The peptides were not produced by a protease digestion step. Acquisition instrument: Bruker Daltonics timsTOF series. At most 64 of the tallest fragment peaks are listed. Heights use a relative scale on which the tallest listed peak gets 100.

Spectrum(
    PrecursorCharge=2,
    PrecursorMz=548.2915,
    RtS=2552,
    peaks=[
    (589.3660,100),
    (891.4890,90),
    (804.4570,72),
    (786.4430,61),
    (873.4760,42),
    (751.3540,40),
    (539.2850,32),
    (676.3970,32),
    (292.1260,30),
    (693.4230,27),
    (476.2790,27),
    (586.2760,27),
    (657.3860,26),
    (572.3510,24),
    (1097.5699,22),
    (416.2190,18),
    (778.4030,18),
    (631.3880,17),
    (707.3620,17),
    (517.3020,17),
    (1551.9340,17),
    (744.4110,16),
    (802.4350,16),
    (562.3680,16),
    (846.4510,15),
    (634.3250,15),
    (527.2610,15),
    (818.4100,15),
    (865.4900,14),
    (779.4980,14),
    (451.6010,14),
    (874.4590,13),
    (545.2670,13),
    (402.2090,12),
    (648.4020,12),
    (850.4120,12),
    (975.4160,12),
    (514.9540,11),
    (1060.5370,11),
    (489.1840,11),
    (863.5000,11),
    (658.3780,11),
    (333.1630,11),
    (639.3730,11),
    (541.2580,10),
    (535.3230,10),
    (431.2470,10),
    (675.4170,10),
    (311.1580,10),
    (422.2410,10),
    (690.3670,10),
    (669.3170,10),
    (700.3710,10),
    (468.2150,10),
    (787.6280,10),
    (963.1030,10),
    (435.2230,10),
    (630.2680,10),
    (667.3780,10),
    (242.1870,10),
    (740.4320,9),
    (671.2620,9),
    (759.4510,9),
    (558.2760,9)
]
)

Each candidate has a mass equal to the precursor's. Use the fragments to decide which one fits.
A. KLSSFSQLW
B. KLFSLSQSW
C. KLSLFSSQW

B
b and y ions that find a matching peak: 3 for A, 7 for B and 5 for C.

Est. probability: 99%
Ion assignments:
292.13  y2
242.19  b2
476.28  b4
589.37  b5
676.40  b6
804.46  b7
891.49  b8
572.35  b5-NH3
658.38  b6-H2O
786.44  b7-H2O
873.48  b8-H2O
874.46  b8-NH3
648.40  a6
863.50  a8
539.29  prec-H2O++
435.22  int(FSLS)